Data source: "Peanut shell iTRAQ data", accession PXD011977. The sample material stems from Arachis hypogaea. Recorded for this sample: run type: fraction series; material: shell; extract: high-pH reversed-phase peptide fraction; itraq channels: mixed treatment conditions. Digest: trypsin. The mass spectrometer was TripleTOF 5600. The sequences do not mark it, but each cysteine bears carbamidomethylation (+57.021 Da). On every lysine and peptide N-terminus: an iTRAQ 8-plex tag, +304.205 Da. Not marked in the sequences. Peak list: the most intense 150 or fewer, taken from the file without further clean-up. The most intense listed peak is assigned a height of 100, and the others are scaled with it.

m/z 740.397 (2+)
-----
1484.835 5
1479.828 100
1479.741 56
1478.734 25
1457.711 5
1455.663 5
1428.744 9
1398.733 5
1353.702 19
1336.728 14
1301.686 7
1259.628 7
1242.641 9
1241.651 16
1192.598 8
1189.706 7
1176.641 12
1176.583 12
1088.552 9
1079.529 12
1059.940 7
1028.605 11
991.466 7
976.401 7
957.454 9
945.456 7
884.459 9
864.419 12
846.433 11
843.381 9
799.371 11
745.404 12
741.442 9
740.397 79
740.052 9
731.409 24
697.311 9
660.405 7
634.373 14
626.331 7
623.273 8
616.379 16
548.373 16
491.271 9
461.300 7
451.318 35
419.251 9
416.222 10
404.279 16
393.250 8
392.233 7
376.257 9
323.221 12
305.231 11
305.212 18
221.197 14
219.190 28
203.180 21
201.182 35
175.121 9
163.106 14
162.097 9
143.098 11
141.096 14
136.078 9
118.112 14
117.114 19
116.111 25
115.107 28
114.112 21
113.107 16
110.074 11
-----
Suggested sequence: SLEN(deam)DASVALR - 0.85
Modifications: deamidation on N4; Formula: C55[13C]7H106N17[15N]O23; Intensity explained: 23%
Fragment annotation: 113.11 tag reporter | 114.11 tag reporter | 115.11 tag reporter | 116.11 tag reporter | 117.11 tag reporter | 118.11 tag reporter | 175.12 y1 | 305.21 intact tag | 616.38 y6 | 634.37 b3 | 731.41 y7 | 846.43 y8 | 864.42 b5 | 957.45 y9-H2O | 1088.55 y10 | 1192.60 b9